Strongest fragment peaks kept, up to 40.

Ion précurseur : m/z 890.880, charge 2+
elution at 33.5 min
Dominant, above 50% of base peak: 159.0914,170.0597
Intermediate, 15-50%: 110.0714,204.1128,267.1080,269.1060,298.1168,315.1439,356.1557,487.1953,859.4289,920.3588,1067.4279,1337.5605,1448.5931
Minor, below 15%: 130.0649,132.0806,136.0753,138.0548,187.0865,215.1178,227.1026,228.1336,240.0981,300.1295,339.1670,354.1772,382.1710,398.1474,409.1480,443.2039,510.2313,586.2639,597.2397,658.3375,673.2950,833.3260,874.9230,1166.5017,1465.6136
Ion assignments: 110.0714 H immonium, 159.0914 W immonium, 267.1080 int(HE), 269.1060 int(MH), 298.1168 b2-NH3, 300.1295 int(QGN), 315.1439 b2, 356.1557 y3, 398.1474 int(MHE), 443.2039 b3, 487.1953 y4, 586.2639 y5, 597.2397 b5-NH3, 673.2950 y6, 833.3260 y7, 920.3588 y8, 1067.4279 y9, 1166.5017 y10, 1337.5605 y12, 1448.5931 y13-NH3, 1465.6136 y13
Peptide: WQQGNVFSC[Carbamidomethyl]SVMHEA with an M+1 precursor - 90%
Neutral mass: 1779.745 Da (M+1 peak) | Order not shown by the fragments: W1-Q2, G4-N5, H13-A15

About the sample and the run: The sample was obtained from Homo sapiens. The sample: material: urine; clinical group: healthy; extract: protein fraction (ultrafiltration retentate, digested); fraction: fraction 3-5; method: LC-MS/MS, Q Exactive. Ions fragmented via HCD.